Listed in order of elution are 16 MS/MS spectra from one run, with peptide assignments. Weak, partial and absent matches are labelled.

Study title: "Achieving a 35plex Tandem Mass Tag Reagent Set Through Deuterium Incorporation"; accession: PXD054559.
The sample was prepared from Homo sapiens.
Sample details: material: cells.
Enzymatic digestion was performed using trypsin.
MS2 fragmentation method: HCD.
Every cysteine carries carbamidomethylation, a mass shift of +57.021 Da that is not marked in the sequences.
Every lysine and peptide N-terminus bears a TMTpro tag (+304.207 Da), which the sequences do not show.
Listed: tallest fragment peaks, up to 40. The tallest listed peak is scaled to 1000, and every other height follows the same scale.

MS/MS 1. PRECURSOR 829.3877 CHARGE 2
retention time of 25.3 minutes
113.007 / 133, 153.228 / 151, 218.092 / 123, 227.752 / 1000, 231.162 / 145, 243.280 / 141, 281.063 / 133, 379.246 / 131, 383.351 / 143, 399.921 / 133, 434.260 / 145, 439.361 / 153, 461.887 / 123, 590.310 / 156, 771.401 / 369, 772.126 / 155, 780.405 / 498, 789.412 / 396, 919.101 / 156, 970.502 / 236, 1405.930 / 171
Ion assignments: no assignments
Rank 1: unknown

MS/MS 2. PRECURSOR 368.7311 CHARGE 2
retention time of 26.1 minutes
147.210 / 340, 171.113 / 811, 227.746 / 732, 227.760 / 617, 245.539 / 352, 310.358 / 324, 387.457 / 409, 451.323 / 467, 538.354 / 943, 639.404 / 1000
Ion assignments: no assignments
Rank 1: no confident match

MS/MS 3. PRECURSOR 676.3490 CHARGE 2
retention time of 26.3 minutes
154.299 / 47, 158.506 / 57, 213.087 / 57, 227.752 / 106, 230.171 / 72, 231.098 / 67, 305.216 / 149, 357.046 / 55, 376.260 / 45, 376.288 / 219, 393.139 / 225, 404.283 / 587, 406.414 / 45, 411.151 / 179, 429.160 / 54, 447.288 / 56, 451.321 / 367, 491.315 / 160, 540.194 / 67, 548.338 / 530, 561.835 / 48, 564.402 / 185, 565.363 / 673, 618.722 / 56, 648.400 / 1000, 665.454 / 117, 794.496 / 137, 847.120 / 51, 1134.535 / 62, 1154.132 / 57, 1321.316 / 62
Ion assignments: no assignments
Rank 1: no peptide assigned

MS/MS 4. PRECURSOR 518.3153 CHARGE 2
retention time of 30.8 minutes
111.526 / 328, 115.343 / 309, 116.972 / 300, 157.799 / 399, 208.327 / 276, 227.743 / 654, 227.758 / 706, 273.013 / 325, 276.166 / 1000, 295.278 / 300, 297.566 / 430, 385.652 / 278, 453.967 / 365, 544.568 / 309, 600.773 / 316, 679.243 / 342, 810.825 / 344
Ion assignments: no assignments
Rank 1: no confident match

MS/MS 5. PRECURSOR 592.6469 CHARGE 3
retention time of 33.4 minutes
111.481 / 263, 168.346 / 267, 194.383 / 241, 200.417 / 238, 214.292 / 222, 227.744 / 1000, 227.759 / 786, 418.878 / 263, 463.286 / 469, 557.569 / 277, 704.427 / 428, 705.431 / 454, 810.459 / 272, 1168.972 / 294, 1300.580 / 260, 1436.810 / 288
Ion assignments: no assignments
Rank 1: none found

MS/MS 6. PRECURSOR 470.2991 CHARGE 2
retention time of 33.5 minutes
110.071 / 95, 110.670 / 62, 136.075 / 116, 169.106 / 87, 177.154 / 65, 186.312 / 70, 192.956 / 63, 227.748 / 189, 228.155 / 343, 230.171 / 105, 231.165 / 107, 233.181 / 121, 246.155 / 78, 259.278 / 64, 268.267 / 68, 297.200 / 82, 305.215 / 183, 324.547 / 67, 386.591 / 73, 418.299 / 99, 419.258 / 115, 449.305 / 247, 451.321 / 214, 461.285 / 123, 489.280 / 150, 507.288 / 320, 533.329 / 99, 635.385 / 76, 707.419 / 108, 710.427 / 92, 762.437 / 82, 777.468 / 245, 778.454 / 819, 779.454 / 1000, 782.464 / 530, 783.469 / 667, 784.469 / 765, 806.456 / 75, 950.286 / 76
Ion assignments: no assignments
Rank 1: unassigned

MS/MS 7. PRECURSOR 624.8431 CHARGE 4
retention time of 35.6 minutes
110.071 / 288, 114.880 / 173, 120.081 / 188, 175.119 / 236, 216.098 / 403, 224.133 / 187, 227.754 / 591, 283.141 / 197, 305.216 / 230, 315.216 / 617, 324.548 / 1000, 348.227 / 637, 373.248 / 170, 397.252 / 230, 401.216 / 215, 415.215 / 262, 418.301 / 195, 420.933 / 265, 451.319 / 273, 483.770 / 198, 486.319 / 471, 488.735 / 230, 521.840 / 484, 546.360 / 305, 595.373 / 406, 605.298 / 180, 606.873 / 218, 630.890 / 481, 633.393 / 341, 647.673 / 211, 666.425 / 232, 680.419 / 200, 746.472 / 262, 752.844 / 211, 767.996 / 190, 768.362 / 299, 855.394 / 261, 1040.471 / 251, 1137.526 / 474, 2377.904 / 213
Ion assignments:
110.071 → imm. H
120.081 → imm. F
175.119 → y1
216.098 → int. QS
283.141 → int. PGQ
305.216 → whole tag
324.548 → b3(3+)
348.227 → b4(3+)
397.252 → b5(3+)
420.933 → b6(3+)
486.319 → b3(2+)
521.840 → b4(2+)
595.373 → b5(2+)
605.298 → y5
630.890 → b6(2+)
680.419 → b7(2+)
768.362 → y6
855.394 → y7
1040.471 → y9
1137.526 → y10
Rank 1: KPHAFAVPGQSYQSQSR
Chance of being right: 98%
Modifications: only the fixed ones | Monoisotopic mass: 2495.3530 Da | Mass error: -3.9 ppm | Intensity explained: 58%

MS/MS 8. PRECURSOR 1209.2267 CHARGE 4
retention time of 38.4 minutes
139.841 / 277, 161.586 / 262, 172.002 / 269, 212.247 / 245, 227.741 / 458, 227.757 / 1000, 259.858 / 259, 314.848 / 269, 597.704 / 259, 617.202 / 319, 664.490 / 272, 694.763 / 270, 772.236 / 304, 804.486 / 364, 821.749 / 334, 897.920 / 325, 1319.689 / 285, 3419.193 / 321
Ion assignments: no assignments
Rank 1: none found

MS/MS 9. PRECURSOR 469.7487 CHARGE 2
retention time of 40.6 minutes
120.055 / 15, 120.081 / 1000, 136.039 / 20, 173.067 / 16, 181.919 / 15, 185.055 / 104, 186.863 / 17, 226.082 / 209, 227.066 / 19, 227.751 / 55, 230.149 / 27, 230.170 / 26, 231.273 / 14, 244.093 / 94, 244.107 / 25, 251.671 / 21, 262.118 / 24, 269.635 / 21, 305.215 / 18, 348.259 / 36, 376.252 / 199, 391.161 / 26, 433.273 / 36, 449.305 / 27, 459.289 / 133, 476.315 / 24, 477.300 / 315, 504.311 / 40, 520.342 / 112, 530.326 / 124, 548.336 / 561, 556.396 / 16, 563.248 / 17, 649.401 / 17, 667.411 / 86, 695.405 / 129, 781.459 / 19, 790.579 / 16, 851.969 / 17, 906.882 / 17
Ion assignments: no assignments
Rank 1: unassigned

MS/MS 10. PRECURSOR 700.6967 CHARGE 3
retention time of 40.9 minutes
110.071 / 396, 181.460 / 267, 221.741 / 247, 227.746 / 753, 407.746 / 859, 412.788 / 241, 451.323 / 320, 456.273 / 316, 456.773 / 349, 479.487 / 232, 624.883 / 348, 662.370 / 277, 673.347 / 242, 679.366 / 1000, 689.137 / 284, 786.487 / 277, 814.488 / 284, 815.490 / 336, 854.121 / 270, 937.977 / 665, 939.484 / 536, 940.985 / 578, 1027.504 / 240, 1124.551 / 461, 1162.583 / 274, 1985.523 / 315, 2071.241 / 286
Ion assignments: no assignments
Rank 1: no peptide assigned

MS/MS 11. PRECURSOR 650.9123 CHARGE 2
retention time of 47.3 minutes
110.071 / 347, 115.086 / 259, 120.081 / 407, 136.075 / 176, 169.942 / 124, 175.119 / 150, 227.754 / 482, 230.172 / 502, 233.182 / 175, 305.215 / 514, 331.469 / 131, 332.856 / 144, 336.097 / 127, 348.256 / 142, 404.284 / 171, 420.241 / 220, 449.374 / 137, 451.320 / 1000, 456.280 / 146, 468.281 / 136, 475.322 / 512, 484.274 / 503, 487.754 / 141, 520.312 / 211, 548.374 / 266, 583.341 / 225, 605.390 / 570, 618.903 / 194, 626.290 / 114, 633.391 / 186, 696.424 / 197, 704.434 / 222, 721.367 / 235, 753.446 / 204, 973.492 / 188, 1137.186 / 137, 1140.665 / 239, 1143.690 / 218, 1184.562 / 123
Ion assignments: no assignments
Rank 1: no confident match

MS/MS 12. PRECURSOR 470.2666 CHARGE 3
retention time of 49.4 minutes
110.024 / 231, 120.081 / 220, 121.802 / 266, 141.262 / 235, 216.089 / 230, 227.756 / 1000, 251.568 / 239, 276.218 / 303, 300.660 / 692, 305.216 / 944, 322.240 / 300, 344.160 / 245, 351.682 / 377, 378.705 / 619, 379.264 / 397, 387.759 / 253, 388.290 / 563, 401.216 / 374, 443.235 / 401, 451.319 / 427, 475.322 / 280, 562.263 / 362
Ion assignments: no assignments
Rank 1: no confident match

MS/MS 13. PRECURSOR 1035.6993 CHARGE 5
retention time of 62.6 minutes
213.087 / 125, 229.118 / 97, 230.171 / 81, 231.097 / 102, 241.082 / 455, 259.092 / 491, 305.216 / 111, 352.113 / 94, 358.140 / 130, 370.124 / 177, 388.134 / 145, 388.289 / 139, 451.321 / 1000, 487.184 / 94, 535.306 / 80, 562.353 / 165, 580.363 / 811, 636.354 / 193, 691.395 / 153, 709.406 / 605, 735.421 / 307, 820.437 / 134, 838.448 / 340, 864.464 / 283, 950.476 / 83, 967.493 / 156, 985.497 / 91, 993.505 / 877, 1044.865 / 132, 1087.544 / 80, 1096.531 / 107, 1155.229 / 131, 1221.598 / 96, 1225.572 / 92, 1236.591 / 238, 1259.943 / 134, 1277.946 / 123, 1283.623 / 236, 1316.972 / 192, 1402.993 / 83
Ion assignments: no assignments
Rank 1: no peptide assigned

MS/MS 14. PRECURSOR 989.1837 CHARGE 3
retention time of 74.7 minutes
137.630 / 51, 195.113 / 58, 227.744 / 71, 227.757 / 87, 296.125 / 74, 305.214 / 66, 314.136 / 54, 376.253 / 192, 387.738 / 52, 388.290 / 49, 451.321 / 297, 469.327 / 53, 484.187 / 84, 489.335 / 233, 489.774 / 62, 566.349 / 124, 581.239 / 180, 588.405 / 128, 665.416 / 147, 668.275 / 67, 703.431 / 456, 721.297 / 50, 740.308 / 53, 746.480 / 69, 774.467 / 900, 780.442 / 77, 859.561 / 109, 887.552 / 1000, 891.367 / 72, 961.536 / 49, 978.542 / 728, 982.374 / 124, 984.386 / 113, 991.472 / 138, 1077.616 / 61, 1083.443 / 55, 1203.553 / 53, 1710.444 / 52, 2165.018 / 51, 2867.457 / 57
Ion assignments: no assignments
Rank 1: unidentified

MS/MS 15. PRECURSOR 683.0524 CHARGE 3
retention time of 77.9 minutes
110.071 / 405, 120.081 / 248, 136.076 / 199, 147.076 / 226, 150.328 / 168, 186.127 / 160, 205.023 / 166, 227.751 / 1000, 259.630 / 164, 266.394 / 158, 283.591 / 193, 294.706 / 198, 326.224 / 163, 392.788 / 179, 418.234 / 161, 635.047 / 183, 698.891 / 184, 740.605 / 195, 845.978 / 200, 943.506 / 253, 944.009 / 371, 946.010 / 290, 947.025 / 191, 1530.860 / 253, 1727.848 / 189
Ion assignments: no assignments
Rank 1: unidentified

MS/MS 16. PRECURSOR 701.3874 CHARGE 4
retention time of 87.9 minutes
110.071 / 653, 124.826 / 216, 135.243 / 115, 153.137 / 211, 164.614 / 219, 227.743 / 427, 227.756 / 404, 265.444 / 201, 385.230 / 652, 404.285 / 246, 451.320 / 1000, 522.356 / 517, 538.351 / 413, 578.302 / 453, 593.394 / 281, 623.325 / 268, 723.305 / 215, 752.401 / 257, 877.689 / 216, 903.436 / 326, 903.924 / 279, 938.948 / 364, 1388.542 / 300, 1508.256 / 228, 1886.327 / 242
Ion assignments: no assignments
Rank 1: no confident match